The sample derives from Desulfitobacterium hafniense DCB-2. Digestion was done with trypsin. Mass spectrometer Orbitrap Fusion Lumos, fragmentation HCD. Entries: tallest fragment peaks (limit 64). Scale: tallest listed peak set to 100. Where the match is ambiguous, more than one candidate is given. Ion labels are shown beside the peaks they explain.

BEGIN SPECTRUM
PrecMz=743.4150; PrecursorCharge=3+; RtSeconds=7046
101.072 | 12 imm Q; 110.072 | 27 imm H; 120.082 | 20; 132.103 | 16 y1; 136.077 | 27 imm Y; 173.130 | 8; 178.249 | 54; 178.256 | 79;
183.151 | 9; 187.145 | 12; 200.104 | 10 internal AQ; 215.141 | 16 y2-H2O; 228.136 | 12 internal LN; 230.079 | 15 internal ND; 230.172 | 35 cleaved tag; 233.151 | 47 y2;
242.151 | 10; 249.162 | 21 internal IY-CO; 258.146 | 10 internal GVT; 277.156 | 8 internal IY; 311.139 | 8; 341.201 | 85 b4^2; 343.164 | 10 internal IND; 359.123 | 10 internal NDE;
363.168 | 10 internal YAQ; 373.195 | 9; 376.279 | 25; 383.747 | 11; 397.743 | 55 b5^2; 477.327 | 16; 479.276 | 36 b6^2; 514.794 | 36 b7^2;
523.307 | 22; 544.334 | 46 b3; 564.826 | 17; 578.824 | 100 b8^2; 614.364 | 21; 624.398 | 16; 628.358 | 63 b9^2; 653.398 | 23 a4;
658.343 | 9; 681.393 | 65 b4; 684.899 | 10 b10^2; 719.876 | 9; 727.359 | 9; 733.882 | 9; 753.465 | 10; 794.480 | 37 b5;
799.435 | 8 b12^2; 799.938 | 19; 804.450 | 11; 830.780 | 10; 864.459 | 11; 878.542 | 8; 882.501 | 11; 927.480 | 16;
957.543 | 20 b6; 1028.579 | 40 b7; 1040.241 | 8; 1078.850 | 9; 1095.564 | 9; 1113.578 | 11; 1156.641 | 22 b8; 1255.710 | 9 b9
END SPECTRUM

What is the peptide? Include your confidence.
* (tmt)-SLNHIYAQVINDELGVTL [near certain]

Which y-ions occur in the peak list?
y1 and y2.

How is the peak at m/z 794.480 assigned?
The identity of the m/z 794.480 peak is b5: the first 5 residues (SLNHI), charge 1+.

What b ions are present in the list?
b3, b4, b5, b6, b7, b8, b9, b10 and b12.

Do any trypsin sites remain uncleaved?
No missed sites.